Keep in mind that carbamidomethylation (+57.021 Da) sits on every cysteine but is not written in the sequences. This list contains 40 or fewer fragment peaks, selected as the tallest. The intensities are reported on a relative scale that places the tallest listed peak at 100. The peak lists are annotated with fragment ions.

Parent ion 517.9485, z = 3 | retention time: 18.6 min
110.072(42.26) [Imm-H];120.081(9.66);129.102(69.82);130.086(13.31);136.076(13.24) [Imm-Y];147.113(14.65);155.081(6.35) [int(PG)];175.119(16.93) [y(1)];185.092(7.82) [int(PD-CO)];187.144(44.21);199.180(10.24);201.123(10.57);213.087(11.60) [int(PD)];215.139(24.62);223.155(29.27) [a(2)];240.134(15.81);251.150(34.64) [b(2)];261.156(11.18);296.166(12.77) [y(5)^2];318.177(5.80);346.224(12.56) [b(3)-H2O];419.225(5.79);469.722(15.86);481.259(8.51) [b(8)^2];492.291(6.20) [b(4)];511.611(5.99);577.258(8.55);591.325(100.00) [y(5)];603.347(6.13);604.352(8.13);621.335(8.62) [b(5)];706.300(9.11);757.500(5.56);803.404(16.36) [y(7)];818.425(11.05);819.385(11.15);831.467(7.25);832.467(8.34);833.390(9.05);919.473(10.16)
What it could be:
  HLLQEKPDPGVYR - 99%
Modifications: none; Formula: C70H110N20O20; Calculated monoisotopic mass: 1550.8205 Da; Share of listed intensity explained: 48%; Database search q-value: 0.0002; Protein: S-inosyl-L-homocysteine hydrolase (MTH_1636, O27673); Residues: 366-378; Species: Methanothermobacter thermautotrophicus; Residues the ladder does not order: H1-L2, L3-Q4, P7-D8, P9-Y12

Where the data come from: Experimental condition: organism: SEM1b microbial consortium (Ruminiclostridium thermocellum, Coprothermobacter proteolyticus, Methanothermobacter thermautotrophicus and others); material: cells from culture; medium: spruce cellulose medium; time: 23 h. The protease here was trypsin. The measurements used Q Exactive as the mass spectrometer and HCD for fragmentation.